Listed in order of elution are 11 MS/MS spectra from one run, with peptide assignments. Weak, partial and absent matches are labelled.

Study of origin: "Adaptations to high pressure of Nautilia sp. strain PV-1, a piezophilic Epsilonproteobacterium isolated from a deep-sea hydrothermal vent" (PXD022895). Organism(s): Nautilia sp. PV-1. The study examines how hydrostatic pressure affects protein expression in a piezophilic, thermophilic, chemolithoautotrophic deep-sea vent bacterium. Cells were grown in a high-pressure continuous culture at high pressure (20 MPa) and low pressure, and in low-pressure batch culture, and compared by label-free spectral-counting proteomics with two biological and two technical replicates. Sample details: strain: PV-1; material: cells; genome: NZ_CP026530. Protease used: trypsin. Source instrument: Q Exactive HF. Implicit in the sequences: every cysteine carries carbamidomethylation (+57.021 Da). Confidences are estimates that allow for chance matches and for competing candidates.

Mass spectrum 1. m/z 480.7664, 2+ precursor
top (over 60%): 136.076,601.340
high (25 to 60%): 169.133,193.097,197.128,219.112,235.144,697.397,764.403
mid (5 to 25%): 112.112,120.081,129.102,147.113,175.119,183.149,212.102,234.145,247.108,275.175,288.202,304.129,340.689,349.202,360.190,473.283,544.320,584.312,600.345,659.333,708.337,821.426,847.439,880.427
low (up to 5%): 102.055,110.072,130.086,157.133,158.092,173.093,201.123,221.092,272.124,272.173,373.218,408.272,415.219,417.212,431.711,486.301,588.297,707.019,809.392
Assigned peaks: {"y1": 175.119, "y2": 288.202, "y4": 473.283, "y5": 544.320, "y6": 601.340, "y7": 764.403, "y8": 821.426, "b2": 197.128, "b3": 360.190, "b4": 417.212, "y1-17": 158.092, "y6-17": 584.312, "a1": 112.112, "a2": 169.133, "int GY-28": 193.097, "int GY": 221.092, "imm(Y)": 136.076}
First choice: (+26)-LGYGAGQIR, 0.85; or none of these, 0.15
Calculated mass: 959.5189 Da
Matched intensity: 55%
Neutral mass: 959.518 Da

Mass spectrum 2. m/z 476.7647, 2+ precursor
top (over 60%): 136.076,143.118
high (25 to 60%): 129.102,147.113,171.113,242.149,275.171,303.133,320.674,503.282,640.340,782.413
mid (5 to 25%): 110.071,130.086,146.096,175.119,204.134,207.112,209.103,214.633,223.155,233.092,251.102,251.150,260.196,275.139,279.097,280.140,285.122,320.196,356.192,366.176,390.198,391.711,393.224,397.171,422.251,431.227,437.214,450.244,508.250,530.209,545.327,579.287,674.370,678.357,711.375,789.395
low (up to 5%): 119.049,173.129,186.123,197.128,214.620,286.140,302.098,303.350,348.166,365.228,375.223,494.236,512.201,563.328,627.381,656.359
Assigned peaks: {"y1": 147.113, "y2": 204.134, "y3": 275.171, "y4": 390.198, "y5": 503.282, "y6": 640.340, "y6^2": 320.674, "y7": 711.375, "y7^2": 356.192, "y8": 782.413, "y8^2": 391.711, "b2": 171.113, "b3": 242.149, "b5": 450.244, "b6": 563.328, "b7": 678.357, "y1-18": 129.102, "y1-17": 130.086, "y2-18": 186.123, "a2": 143.118, "a5": 422.251, "int AH": 209.103, "int HI-28": 223.155, "int HI": 251.150, "int AAH": 280.140, "int HID": 366.176, "int IAAH": 393.224, "int AHID": 437.214, "imm(H)": 110.071}
First choice: GIAAHIDAGK, 0.99
Formula: C41H69N13O13
Calculated mass: 951.5138 Da
Matched intensity: 61%
Neutral mass: 951.515 Da

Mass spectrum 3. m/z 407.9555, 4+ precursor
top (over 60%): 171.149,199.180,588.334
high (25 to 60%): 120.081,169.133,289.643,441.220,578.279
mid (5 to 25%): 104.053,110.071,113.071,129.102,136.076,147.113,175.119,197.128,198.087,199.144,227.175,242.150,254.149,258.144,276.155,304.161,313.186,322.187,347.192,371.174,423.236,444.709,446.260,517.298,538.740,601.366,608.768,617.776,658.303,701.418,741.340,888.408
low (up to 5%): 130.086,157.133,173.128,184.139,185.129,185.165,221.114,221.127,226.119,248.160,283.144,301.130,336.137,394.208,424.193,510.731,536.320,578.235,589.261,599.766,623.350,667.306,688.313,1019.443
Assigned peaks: none made
First choice: not identified
Neutral mass: 1627.793 Da

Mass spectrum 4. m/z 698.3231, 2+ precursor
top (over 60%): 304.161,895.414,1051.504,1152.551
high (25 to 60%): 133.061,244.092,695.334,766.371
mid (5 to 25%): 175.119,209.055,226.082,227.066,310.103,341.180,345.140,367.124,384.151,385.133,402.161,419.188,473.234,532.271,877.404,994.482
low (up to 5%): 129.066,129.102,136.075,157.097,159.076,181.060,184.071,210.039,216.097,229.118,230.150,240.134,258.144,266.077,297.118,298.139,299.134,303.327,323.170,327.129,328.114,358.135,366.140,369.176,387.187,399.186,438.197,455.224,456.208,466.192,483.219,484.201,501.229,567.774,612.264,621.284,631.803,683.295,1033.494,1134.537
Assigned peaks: none made
First choice: no peptide assigned
Neutral mass: 1394.632 Da

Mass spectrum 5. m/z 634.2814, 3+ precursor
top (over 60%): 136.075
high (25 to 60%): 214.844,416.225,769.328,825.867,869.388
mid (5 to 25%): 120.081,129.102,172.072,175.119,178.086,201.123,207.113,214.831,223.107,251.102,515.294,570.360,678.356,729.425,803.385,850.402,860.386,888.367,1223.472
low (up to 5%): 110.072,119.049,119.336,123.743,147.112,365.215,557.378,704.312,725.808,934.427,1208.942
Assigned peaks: {"y1": 175.119, "y4": 416.225, "y5": 515.294, "y6": 678.356, "y8": 850.402, "y13^2": 725.808, "y14^2": 769.328, "y15^2": 825.867, "y16^2": 869.388, "b2": 251.102, "b8": 888.367, "b11": 1223.472, "y16-18^2": 860.386, "a2": 223.107, "int SI": 201.123, "imm(Y)": 136.075}
First choice: YSISNTAEYGDYVSGPR and a sodium ion in place of a proton (+21.982 Da), position not fixed by the fragments, 0.90
Neutral mass: 1899.822 Da

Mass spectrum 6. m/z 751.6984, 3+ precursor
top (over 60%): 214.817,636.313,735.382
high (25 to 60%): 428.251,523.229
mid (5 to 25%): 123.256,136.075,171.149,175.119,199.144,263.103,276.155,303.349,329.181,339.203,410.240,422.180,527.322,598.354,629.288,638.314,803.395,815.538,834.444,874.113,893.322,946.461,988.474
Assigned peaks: {"y1": 175.119, "y3": 422.180, "y4": 523.229, "y5": 636.313, "y6": 735.382, "y7": 834.444, "b2": 199.144, "b5": 428.251, "b6": 527.322, "b7": 598.354, "y8-17": 946.461, "b4-18": 339.203, "b5-18": 410.240, "a2": 171.149, "int VASA": 329.181, "imm(Y)": 136.075}
First choice: VVASAVAN(deam)GGYDANEVVITSCR, 0.75; or VVASAVANGGYDAN(deam)EVVITSCR, 0.15
Neutral mass: 2252.073 Da

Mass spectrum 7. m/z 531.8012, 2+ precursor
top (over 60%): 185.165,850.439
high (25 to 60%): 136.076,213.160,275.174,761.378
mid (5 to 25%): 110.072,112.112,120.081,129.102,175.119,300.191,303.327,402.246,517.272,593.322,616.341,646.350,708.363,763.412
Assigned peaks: {"y1": 175.119, "y3": 402.246, "y4": 517.272, "y5": 616.341, "y6": 763.412, "y7": 850.439, "b2": 213.160, "b3": 300.191, "a2": 185.165, "imm(F)": 120.081}
First choice: VLSFVN(deam)NIR, 0.95
Formula: C48H79N13O14
Calculated mass: 1061.5869 Da
Matched intensity: 58%
Neutral mass: 1061.588 Da

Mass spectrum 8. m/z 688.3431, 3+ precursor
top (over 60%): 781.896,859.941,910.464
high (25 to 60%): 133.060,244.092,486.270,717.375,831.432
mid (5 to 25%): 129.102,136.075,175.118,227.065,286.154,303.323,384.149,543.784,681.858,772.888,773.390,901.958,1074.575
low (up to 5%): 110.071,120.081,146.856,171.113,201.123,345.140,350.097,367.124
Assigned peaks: none made
First choice: unassigned
Neutral mass: 2062.007 Da

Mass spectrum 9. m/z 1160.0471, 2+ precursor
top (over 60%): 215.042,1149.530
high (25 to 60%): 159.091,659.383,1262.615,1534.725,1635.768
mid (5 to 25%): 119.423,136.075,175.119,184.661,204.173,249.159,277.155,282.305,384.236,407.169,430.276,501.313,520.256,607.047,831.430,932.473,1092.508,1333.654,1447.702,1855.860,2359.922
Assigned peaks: {"y1": 175.119, "y4": 430.276, "y5": 501.313, "y7": 659.383, "y9": 831.430, "y10": 932.473, "y11": 1092.508, "y12": 1149.530, "y13": 1262.615, "y14": 1333.654, "y15": 1447.702, "y16": 1534.725, "y17": 1635.768, "y19": 1855.860, "b2": 277.155, "b4": 520.256, "a2": 249.159, "int YWG": 407.169, "imm(Y)": 136.075, "imm(W)": 159.091}
First choice: IYWGYTSNALGCTGDGTAAALR picked at isotope +1, 0.99
Formula: C101H152N28O33S
Calculated mass: 2317.0797 Da
Matched intensity: 79%
Neutral mass: 2318.080 Da (M+1 peak)

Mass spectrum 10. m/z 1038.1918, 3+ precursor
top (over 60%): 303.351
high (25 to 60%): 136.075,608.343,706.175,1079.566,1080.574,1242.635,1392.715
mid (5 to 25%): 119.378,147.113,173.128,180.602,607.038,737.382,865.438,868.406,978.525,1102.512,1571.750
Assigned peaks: {"y1": 147.113, "y6": 608.343, "y7": 737.382, "y8": 865.438, "y9": 978.525, "y10": 1079.566, "y11": 1242.635, "y15": 1571.750, "b13": 1392.715, "imm(Y)": 136.075, "y10 isotope": 1080.574}
First choice: KYYNELGPTGVAVFGSGQYTIQEGYAAVK picked at isotope +2, 0.90
Formula: C143H212N34O44
Calculated mass: 3109.5397 Da
Matched intensity: 58%
Neutral mass: 3111.554 Da (M+2 peak)

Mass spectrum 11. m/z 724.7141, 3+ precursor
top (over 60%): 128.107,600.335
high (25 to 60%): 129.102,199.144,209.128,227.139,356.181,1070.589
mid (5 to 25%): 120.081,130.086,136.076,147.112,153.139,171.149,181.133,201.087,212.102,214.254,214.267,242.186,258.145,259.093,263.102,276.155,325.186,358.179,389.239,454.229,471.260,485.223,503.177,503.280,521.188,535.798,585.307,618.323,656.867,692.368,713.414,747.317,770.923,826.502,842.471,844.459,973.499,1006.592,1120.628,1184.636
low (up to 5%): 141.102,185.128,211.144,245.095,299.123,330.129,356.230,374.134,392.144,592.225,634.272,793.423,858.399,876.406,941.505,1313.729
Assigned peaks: {"y1": 147.112, "y2": 276.155, "y3": 389.239, "y4": 503.280, "y5": 600.335, "y6": 713.414, "y7": 826.502, "y9": 1070.589, "y9^2": 535.798, "y10": 1184.636, "y11^2": 656.867, "y13^2": 770.923, "y14^2": 844.459, "y16^2": 973.499, "b2": 227.139, "b3": 356.181, "b4": 485.223, "b6": 747.317, "y1-18": 129.102, "y1-17": 130.086, "y2-18": 258.145, "y9-64": 1006.592, "y10-64": 1120.628, "y16-64^2": 941.505, "b2-18": 209.128, "a1": 128.107, "a2": 199.144, "int AE": 201.087, "int IP": 211.144, "int NP": 212.102, "int IK": 242.186, "int PM(ox)": 245.095, "int EE": 259.093, "int FD": 263.102, "int IPN": 325.186, "int AEE": 330.129, "int IKN": 356.230, "int PM(ox)L": 358.179, "int EFD-18": 374.134, "int EFD": 392.144, "int PNIE": 454.229, "int PM(ox)LI": 471.260, "int EEFD": 521.188, "imm(F)": 120.081}
First choice: (ac)-LAEEFDIKNPM(ox)LIPNIEK, 0.85; or none of these, 0.15
Formula: C98H158N22O31S
Calculated mass: 2171.1184 Da
Matched intensity: 84%
Neutral mass: 2171.120 Da